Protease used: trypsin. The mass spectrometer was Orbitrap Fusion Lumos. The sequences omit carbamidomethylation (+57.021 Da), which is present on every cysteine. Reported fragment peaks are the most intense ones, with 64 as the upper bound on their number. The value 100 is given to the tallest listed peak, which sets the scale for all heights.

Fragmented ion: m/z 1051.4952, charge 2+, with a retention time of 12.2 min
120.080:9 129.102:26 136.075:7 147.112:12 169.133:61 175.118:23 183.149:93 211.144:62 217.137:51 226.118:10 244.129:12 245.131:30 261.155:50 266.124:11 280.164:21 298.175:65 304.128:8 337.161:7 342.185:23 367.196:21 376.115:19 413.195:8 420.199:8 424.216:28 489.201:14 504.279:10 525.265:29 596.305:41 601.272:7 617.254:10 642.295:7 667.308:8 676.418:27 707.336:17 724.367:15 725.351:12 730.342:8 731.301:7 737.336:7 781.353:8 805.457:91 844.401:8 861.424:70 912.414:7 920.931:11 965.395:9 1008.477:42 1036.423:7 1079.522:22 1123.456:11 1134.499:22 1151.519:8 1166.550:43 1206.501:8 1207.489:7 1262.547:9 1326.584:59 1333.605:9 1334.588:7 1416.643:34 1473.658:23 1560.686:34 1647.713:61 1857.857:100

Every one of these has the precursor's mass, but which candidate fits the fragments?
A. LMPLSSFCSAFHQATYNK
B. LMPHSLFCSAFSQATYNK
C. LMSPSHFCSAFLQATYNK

Option A.

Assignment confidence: 99%
Interpreted peaks: y1 147.112, y2 261.155, y3 424.216, y4 525.265, y5 596.305, y6 724.367, y7 861.424, y8 1008.477, y9 1079.522, y10 1166.550, y11 1326.584, y12 1473.658, y12++ 737.336, y13 1560.686, y14 1647.713, y16 1857.857, b2 245.131, b3 342.185, y1-H2O 129.102, y2-NH3 244.129, y6-NH3 707.336, y7-NH3 844.401, y16-NH3++ 920.931, b16-H2O++ 912.414, a2 217.137, internal-PL-CO 183.149, internal-PL 211.144, internal-HQ 266.124, internal-PLS-H2O 280.164, internal-PLS 298.175, internal-HQA 337.161, internal-FHQ 413.195, immonium F 120.080, immonium Y 136.075